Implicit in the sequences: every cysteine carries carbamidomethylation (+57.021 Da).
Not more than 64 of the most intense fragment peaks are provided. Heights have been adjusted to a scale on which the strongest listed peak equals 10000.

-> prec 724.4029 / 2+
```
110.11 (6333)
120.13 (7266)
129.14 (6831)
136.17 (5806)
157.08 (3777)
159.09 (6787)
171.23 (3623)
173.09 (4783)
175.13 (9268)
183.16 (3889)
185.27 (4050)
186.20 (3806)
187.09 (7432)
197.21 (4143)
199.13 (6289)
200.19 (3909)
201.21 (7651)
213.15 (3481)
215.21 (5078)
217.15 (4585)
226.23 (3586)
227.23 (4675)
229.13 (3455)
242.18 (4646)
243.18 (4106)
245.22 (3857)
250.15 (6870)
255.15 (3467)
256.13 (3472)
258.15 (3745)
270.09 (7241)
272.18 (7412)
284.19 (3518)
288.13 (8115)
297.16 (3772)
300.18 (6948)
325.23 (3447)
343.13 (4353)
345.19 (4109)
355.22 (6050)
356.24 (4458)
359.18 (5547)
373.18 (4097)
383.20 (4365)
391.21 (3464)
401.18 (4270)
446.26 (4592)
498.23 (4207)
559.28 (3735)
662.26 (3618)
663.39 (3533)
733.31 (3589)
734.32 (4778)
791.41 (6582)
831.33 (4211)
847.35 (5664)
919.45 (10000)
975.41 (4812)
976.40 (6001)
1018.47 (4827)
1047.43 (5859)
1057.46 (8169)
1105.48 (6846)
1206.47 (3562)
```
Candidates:
1) GALTSVQTMISLAR (firm)
Elemental formula: C61H110N18O20S
Precursor error: +3.3 ppm
Backbone bonds with an ion: 10 of 13
Neutral mass: 1446.791 Da
Assigned peaks: 129.14 b2+, 157.08 y1-H2O+, 175.13 y1+, 242.18 b3+, 343.13 b4+, 359.18 y3+, 446.26 y4+, 559.28 y5+, 791.41 y7+, 919.45 y8+, 1018.47 y9+, 1105.48 y10+, 1206.47 y11+

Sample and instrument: In terms of species, the sample is from Salmonella phage SPN3US. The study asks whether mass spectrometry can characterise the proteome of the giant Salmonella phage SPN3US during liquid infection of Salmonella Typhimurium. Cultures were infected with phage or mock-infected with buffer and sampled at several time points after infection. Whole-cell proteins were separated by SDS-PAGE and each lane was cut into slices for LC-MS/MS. The sample: material: cells; medium: M9CA medium with glucose. The sample was digested using trypsin. Source instrument: Orbitrap Fusion Lumos. Fragment tolerance: 0.5 m/z.